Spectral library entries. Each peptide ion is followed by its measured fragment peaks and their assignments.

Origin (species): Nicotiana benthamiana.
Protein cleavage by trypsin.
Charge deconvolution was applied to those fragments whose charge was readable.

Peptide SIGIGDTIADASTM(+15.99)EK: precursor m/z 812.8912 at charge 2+
(101.071 41),(101.305 36),
(102.055 66) [immonium E],(110.071 61),
(120.081 75),(129.102 103) [y1-H2O+],
(130.086 102) [y1-NH3+],(136.076 67),
(141.102 46),(143.118 248),
(147.113 190) [y1+],(167.081 36),
(169.097 138),(171.113 81),
(173.128 399) [a2+],(175.119 112),
(185.092 89),(185.128 44),
(185.165 35),(189.087 37),
(199.144 60),(201.123 307) [b2+],
(215.138 37),(227.139 37),
(240.134 111) [b3-H2O+],(242.113 33),
(256.129 39),(258.145 593) [b3+],
(284.174 41),(311.171 59),
(318.130 125),(343.162 53) [int GIGD],
(343.233 163) [a4+],(351.670 37),
(355.124 47),(359.192 33) [y3-CH4SO+],
(369.177 34),(371.228 47) [b4+],
(373.136 55),(390.198 42),
(423.192 33) [y3+],(426.198 49),
(444.209 45),(495.260 41),
(510.295 32),(574.238 64),
(611.274 95) [y5+],(611.791 44),
(666.336 67),(680.856 47),
(682.309 217) [y6+],(702.335 167),
(705.330 39),(720.340 999),
(732.288 33),(733.331 54) [y7-CH4SO+],
(749.382 70),(795.430 53),
(797.332 216) [y7+],(803.880 96) [parent-H2O++],
(804.368 161) [y8-CH4SO+],(819.409 52),
(820.416 68),(868.371 606) [y8+],
(880.477 36),(917.455 47) [y9-CH4SO+],
(932.497 44),(981.456 117) [y9+],
(984.463 41),(985.464 66),
(986.480 38),(989.517 48),
(990.519 86),(992.516 197),
(1018.501 57) [y10-CH4SO+],(1024.514 64),
(1027.510 42),(1055.499 142),
(1076.549 72),(1082.505 150) [y10+],
(1114.546 119),(1121.578 46),
(1152.578 57),(1156.548 102),
(1178.582 91),(1185.580 165),
(1190.549 294) [y12-CH4SO+],(1197.529 77) [y11+],
(1223.462 43),(1239.589 139),
(1254.551 677) [y12+],(1256.620 94),
(1257.610 131),(1285.559 41),
(1340.633 197),(1360.663 53) [y14-CH4SO+],
(1424.661 148) [y14+],(1424.706 605),
(1467.678 170),(1502.696 186)
Assignment confidence: 99%